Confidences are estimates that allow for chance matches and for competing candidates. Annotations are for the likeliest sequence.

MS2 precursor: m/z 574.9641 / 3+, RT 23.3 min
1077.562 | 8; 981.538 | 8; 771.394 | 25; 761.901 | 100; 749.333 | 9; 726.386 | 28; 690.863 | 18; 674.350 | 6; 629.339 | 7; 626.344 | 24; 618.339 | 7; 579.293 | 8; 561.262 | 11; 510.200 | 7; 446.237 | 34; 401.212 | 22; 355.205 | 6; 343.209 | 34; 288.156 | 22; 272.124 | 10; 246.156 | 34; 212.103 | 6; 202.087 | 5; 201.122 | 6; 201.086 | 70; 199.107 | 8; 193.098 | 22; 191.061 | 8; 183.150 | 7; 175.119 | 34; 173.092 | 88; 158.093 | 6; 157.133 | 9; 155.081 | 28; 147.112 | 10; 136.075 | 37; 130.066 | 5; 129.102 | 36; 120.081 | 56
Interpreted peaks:
175.119,y1 +R
246.156,y2 +A
446.237,y4 +AE
561.262,y5 +D
674.350,y6 +I
771.394,y7 +P
981.538,y9 +PL
626.344,y11^2 +NR
690.863,y12^2 +E
726.386,y13^2 +A
761.901,y14^2 +A
201.086,b2 +AE
272.124,b3 +A
158.093,y1-NH3
173.092,a2
Call: AEAAENRPLPIDAEAR
Confidence in the match: 99%
Modifications: none
Elemental formula: C72H119N23O26
Theoretical neutral mass: 1721.8697 Da
Precursor error: +0.5 ppm
Share of listed intensity explained: 57%
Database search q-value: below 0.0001
Protein: Replication-associated recombination protein A (CCNA_01342, A0A0H3C719)
Protein's organism: Caulobacter vibrioides
Order taken from the database: A1-E2, N6-R7, P8-L9, A13-E14

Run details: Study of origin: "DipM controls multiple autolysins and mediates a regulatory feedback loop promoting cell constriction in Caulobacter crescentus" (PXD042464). The sample originates from Caulobacter vibrioides. The sample: strain: NA1000 derivative; material: cells; extract: anti-FLAG co-immunoprecipitation after formaldehyde crosslinking. Protein cleavage by trypsin. Setup: Q Exactive Plus, HCD.